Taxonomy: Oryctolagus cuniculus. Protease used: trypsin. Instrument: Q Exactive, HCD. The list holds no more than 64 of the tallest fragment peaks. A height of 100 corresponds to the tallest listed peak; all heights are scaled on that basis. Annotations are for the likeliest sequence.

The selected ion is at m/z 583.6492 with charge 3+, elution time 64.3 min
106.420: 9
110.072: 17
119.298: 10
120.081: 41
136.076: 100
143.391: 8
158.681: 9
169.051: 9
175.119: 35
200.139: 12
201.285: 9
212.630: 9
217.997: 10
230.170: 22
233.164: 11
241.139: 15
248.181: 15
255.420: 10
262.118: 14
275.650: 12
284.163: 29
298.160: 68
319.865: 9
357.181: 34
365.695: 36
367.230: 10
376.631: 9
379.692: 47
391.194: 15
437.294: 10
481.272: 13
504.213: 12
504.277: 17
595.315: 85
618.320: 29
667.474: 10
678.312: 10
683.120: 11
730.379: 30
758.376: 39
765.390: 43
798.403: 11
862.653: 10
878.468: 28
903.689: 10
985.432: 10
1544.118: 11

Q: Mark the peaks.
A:
imm H	110.072
imm F	120.081
imm Y	136.076
y1+	175.119
b2++	212.630
tag ion	230.170
b3++	241.139
FN internal	262.118
b4++	298.160
b1+	367.230
b5++	379.692
y3+	391.194
b3+	481.272
y4+	504.277
b4+	595.315
y5+	618.320
a5+	730.379
b5+	758.376
y6+	765.390
y7+	878.468

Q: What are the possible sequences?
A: [+229.1629]-HGGNYLLFNLSER
Confidence: 0.99

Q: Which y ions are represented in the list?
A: y1, y3, y4, y5, y6 and y7.